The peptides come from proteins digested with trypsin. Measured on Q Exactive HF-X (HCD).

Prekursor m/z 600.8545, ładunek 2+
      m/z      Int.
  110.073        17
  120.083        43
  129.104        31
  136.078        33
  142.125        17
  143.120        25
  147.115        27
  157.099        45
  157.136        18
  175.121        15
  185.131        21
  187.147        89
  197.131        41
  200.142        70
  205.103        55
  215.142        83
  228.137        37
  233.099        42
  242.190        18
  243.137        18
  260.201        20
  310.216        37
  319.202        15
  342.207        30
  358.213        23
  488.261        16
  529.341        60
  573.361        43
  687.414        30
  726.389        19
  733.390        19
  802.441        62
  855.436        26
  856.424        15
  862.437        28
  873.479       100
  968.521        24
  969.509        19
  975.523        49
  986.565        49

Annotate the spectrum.
147.115: y1 +K, 319.202: y3 +TA, 529.341: y5 +PL, 687.414: y7 +SA, 802.441: y8 +D, 873.479: y9 +A, 986.565: y10 +I, 215.142: b2 +IT, 129.104: y1-H2O, 200.142: y2-H2O, 197.131: b2-H2O, 310.216: b3-H2O, 187.147: a2, 157.136: internal IA-CO, 185.131: internal IA

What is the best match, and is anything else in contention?
ITIADSAPLTAK
Est. probability: 0.99